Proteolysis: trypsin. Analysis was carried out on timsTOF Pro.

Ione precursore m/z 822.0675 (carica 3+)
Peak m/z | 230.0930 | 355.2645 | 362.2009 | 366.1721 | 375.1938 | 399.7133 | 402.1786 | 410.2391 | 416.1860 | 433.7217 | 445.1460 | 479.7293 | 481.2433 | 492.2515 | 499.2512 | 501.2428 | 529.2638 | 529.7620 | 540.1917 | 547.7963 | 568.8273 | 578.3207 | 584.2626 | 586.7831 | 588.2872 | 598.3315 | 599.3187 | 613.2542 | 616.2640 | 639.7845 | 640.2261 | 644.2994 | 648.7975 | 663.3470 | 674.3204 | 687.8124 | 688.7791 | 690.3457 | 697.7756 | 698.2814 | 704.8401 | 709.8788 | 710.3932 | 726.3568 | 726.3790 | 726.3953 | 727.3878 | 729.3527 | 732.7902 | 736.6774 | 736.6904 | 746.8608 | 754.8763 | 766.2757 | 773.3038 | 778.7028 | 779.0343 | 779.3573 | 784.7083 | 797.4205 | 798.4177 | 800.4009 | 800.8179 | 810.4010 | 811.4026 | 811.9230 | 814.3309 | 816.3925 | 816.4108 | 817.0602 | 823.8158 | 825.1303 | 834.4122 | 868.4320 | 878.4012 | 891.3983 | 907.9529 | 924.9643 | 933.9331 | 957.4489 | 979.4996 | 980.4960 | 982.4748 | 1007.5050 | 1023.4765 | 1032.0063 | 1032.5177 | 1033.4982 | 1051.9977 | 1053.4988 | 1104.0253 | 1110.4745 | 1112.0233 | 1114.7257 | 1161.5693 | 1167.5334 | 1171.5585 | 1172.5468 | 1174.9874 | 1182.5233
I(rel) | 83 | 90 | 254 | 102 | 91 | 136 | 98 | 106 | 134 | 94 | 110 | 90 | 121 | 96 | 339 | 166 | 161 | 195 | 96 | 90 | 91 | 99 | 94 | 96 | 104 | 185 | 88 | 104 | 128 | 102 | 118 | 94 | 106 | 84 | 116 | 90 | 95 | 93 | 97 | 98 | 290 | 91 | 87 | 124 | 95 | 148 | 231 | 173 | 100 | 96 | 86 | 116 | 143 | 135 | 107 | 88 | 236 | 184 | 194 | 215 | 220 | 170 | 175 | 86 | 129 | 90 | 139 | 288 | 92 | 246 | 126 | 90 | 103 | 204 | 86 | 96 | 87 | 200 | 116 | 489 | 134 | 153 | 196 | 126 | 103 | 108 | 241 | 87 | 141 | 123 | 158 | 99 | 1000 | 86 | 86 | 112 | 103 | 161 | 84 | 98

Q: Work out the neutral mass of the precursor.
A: 2463.181 Da, calculated as (m/z − 1.00728) × 3.

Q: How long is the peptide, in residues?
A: 21 amino acid residues.

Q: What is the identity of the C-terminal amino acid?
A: Lysine, symbol K.

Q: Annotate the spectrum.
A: y3 362.2009, y4 499.2512, y5 598.3315, y6 726.3953, y7 797.4205, y8 957.4489, y10 1171.5585, y15^2 868.4320, y16^2 924.9643, y17^2 982.4748, y18^2 1032.0063, y19^2 1112.0233, b3 402.1786, b4 501.2428, b5 616.2640, b6 729.3527, b8 979.4996, b12^2 704.8401, b16^2 933.9331, b18^2 1051.9977, y4-H2O 481.2433, y20-NH3^2 1167.5334, prec-NH3^3 816.3925, int. DLH 366.1721, y7 iso1 798.4177, b8 iso1 980.4960

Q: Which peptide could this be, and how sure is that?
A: LQC[+57.0215]VDLHIISNDVC[+57.0215]AQVHSQK
ID confidence: confident

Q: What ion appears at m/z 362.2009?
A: m/z 362.2009 corresponds to y3, i.e. the last 3 residues (SQK), charge 1+.

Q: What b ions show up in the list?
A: b3, b4, b5, b6, b8, b12, b16 and b18.

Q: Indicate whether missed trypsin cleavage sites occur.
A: No missed sites.

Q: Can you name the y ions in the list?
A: y3, y4, y5, y6, y7, y8, y10, y15, y16, y17, y18 and y19.